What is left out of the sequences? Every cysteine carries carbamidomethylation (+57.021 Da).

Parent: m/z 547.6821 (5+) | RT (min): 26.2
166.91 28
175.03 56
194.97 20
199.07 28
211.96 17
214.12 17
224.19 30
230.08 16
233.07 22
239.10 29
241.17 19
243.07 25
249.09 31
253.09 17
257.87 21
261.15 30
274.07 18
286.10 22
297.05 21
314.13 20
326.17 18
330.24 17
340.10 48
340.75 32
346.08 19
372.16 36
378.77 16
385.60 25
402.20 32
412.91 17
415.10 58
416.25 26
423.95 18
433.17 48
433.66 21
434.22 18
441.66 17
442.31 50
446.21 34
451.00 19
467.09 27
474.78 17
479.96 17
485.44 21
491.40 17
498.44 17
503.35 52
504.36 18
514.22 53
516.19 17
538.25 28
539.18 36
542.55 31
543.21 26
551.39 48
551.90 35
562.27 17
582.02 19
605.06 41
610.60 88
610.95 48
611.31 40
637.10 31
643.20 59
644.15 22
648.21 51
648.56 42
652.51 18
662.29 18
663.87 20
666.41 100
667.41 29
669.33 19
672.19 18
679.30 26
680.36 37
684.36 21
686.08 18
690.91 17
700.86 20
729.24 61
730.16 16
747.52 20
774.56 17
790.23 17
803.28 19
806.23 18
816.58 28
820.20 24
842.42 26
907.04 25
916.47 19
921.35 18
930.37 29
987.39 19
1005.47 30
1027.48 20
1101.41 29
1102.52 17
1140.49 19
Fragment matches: 175.03 is y1 | 503.35 is y4 | 666.41 is y5 | 803.28 is y6 | 402.20 is y6++ | 1101.41 is y9 | 551.39 is y9++ | 700.86 is y12++ | 610.95 is y16+++ | 648.56 is y17+++ | 194.97 is b2 | 433.17 is b4 | 679.30 is b6 | 340.10 is b6++ | 314.13 is b3-H2O | 504.36 is y4 isotope | 667.41 is y5 isotope | 1102.52 is y9 isotope
Rank 1: GHHTVFLLSEGRDIAPSNHYSLQR
Certainty: 99%
Other candidates: none in contention
Calculated monoisotopic mass: 2733.3735 Da
Precursor error: +0.2 ppm
Intensity explained: 24%
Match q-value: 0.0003
Species: Homo sapiens
Stretches of unproven order: G1-H2, H3-T4, V5-F6, S9-R12, D13-A15, P16-N18, S21-Q23

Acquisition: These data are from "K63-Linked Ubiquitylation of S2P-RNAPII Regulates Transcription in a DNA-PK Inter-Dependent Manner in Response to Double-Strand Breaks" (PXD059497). Taxon: Homo sapiens. Recorded for this sample: strain: U2OS; material: cell lysate immunoprecipitate; treatment: neocarzinostatin; time: 2 h; antibody: control IgG; extract: immunoprecipitation, on-bead digestion. The peptides result from digestion with trypsin. These are HCD spectra acquired on Orbitrap Fusion Lumos. The fragment scans are low resolution (about ±0.5 m/z).